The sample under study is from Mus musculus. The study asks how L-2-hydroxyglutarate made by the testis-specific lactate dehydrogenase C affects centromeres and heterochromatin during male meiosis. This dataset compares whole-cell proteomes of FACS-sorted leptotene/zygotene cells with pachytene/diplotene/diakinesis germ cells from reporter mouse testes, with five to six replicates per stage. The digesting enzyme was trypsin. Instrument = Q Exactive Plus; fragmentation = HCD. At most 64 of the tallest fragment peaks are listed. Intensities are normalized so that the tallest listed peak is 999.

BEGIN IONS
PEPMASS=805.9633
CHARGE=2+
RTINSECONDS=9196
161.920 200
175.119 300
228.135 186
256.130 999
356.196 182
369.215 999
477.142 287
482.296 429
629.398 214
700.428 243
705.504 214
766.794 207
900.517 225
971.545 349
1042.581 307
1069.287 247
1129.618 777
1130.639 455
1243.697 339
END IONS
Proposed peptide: [Formyl]-QVLLSAAEAAEVILR (fairly high, 90%)
Modified residues: formylation on the N-terminus
Molecular formula: C71H123N19O23
Calculated monoisotopic mass: 1609.9039 Da
Precursor mass error: +5.0 ppm
Matched intensity: 70%
Bonds covered: 9 of 14
Protein match: T-complex protein 1 subunit beta (Cct2, P80314)
Residues: 502-516
Measured neutral mass: 1609.912 Da
Order not shown by the fragments: Q1-V2, E8-A9, E11-L14
What each peak is:
m/z 175.119: y1
m/z 228.135: a2
m/z 256.130: b2
m/z 369.215: b3
m/z 482.296: b4
m/z 629.398: y5
m/z 700.428: y6
m/z 900.517: y8
m/z 971.545: y9
m/z 1042.581: y10
m/z 1129.618: y11